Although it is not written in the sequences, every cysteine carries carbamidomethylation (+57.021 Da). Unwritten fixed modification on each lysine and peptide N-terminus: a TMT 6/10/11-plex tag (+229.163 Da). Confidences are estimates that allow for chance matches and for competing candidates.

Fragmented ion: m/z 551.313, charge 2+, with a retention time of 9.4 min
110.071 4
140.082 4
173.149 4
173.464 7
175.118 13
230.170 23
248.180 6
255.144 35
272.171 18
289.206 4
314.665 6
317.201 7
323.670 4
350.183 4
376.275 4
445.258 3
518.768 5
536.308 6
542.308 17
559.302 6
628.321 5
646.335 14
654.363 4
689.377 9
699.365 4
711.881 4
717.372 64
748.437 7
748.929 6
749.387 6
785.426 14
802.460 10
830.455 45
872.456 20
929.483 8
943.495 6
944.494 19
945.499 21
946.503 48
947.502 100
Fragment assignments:
717.372 → b6
830.455 → b7
255.144 → y2-NH3
230.170 → tag ion
272.171 → y2
542.308 → prec-H2O++
646.335 → b5
785.426 → y8
175.118 → y1
802.460 → a7
689.377 → a6
317.201 → b1
559.302 → b4
628.321 → b5-H2O
289.206 → a1
699.365 → b6-H2O
445.258 → b3
Proposed peptides:
#1 SGANSAIPR (prob. 99%)
Modifications: only the fixed ones | Elemental formula: C43[13C]4H81N14[15N]O15 | Explained intensity: 49% | Bonds covered: 7 of 8 | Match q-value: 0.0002 | Precursor neutral mass: 1100.611 Da | Residues the ladder does not order: G2-A3

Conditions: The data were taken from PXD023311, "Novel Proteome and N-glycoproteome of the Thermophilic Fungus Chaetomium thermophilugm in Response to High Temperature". This one is from Thermochaetoides thermophila. Sample conditions: strain: CGMCC 3.17990; material: mycelium; medium: CCM medium; time: 3 days growth; temperature: 30, 50 and 55 °C mixed in one TMT set; fraction: 9. For digestion, trypsin was used. The instrument in this experiment was Q Exactive Plus; ions were fragmented by HCD.